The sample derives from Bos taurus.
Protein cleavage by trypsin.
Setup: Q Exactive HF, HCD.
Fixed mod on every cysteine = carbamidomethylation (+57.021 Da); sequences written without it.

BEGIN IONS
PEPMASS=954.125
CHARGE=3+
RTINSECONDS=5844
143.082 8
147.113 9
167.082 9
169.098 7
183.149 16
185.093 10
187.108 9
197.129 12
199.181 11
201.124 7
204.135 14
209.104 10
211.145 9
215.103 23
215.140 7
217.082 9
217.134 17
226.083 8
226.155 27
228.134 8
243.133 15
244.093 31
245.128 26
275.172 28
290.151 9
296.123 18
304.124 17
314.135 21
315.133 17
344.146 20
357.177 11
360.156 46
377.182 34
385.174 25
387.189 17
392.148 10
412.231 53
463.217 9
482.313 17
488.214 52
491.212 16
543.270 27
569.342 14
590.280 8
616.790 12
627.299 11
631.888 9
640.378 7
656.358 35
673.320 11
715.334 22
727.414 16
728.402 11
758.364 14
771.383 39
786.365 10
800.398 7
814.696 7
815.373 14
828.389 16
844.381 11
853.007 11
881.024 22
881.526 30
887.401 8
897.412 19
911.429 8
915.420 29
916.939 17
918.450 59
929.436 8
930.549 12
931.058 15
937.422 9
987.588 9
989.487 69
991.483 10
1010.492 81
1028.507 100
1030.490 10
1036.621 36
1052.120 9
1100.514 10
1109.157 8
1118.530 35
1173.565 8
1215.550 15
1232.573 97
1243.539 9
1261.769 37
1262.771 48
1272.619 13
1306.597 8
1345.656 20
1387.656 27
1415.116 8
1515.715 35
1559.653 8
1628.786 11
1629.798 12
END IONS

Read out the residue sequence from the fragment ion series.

In neutral form, the 3+ precursor at m/z 954.125 has a mass of 2859.353 Da.

y ladder, starting at 19.018 for water plus a proton, read from the C-terminus:
y1 147.113: +128.095 = K
y2 204.135: +57.022 = G
y3 275.172: +71.037 = A
y4 412.231: +137.059 = H
y5 543.270: +131.039 = M
y6 656.358: +113.088 = L/I
y7 771.383: +115.025 = D
y8 918.450: +147.067 = F
y9 989.487: +71.037 = A
y10 1118.530: +129.043 = E
y11 1232.573: +114.043 = N
y12 1345.656: +113.083 = L/I
Subtract the last y ion from the whole peptide (MH+): 1514.70 = unidentified residues

The b ladder begins at 1.007 (a proton) and is read from the N-terminus:
b2 215.103: +214.096 = a gap that could be D + V
b3 344.146: +129.043 = E
b4 491.212: +147.066 = F
b5 590.280: +99.068 = V
b7 828.389: +238.109 = a gap that could be H + T
b8 915.420: +87.031 = S
b9 1028.507: +113.087 = L/I
b11 1272.619: +244.112 = a gap that could be F + P, or L/I + M
b12 1387.656: +115.037 = D
b13 1515.715: +128.059 = Q
b14 1628.786: +113.071 = L/I

These steps get as far as <gap 214.096>EFV<gap 238.109>SL<gap 244.112>DQLNEAFDLMHAGK, leaving the gaps open. L = Leu or Ile.

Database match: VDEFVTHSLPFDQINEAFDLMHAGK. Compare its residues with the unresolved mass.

214.096 Da is VD, whose residues add up to 214.095.
238.109 Da is TH, whose residues add up to 238.107.
244.112 Da is PF, whose residues add up to 244.121.
Total: 2859.354 Da calculated, 2859.353 Da from the precursor.

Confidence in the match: near certain
Peak assignments: b9 (1028.507); y11 (1232.573); b9-18 (1010.492); y9 (989.487); y8 (918.450); y4 (412.231); PFDQ internal (488.214); PFD internal (360.156); y7 (771.383); b13 (1515.715); y10 (1118.530); y6 (656.358); DQ internal (244.093); b8 (915.420); y3 (275.172); b12 (1387.656); y5 (543.270); PF internal (245.128); b2 (215.103); b3 (344.146); y12 (1345.656); b8-18 (897.412); y16^2+ (916.939); PF-28 internal (217.134); b4 (491.212); LP-28 internal (183.149); b7 (828.389); y11-17 (1215.550); b13^2+ (758.364); y2 (204.135); b11 (1272.619); b14 13C (1629.798); y11^2+ (616.790); DQI internal (357.177); b14 (1628.786); y10-18 (1100.514); DEF internal (392.148); HA internal (209.104); y14-17^2+ (786.365); LP internal (211.145); y1 (147.113); a4 (463.217); a2 (187.108); IN internal (228.134); b5 (590.280); a7 (800.398); VT internal (201.124)